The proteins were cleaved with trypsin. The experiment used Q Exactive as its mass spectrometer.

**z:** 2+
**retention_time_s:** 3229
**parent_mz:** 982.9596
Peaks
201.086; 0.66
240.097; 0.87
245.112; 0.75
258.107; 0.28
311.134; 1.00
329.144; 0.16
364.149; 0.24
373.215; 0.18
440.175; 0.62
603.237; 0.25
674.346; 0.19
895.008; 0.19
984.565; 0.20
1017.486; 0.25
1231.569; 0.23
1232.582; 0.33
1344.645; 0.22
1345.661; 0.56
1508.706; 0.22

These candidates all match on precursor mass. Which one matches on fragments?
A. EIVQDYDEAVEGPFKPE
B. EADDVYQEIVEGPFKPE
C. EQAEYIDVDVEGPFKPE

Option C. Matched b and y ion counts: 3 for A, 4 for B and 7 for C.

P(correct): 99%
Interpreted peaks: 201.086 = internal AE | 240.097 = b2-H2O | 245.112 = y2 | 258.107 = b2 | 311.134 = b3-H2O | 329.144 = b3 | 364.149 = internal AEY | 440.175 = b4-H2O | 603.237 = b5-H2O | 674.346 = y6 | 1017.486 = y9 | 1231.569 = y11 | 1232.582 = y11 isotope | 1344.645 = y12